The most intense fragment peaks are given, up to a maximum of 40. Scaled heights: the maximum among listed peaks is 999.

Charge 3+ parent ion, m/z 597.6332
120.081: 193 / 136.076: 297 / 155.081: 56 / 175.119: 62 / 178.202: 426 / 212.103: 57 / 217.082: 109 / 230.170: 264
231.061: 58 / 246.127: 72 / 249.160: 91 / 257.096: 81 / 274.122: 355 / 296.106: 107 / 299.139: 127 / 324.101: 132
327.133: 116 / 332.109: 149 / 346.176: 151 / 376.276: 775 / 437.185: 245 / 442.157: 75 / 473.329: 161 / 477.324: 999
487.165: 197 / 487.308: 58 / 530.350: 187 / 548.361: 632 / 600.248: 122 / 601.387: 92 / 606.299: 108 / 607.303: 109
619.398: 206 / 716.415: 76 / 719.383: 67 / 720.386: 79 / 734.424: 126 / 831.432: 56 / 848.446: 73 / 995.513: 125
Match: LC[+57.0215]YYIGATDDAATK[+229.1629] (99%)
Modifications: carbamidomethylation on C2 and a TMT 6/10/11-plex tag on K14
Matched intensity: 73%
Bond coverage: 8 of 13
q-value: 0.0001
Protein: Mesencephalic astrocyte-derived neurotrophic factor (Manf, Q9CXI5)
Taxon: Mus musculus
Assignments: 477.324 [y2], 376.276 [y1], 548.361 [y3], 274.122 [b2], 136.076 [Imm-Y], 230.170 [cleaved tag], 437.185 [b3], 619.398 [y4], 487.165 [int. C[+57.0215]YY], 530.350 [y3-H2O], 332.109 [int. TDD], 324.101 [int. C[+57.0215]Y], 299.139 [int. YY-CO], 734.424 [y5], 600.248 [b4], 327.133 [int. YY], 217.082 [int. TD], 296.106 [int. C[+57.0215]Y-CO], 601.387 [y4-H2O], 716.415 [y5-H2O], 246.127 [a2], 231.061 [int. DD]

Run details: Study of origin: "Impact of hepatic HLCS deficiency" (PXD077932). The biological source of the sample is Mus musculus. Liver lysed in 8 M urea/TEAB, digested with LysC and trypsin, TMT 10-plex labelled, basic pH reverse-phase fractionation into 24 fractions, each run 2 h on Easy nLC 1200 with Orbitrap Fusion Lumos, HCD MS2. Conditions of this sample: run type: fraction series; material: liver; genotype: Hlcs floxed; time: 24 h fasted; tmt mix: eGFP-injected control and iCre-injected Hlcs liver knockout; fraction: 17. The digest was prepared with trypsin. The mass spectrometer used was Orbitrap Fusion Lumos, with HCD as the fragmentation method.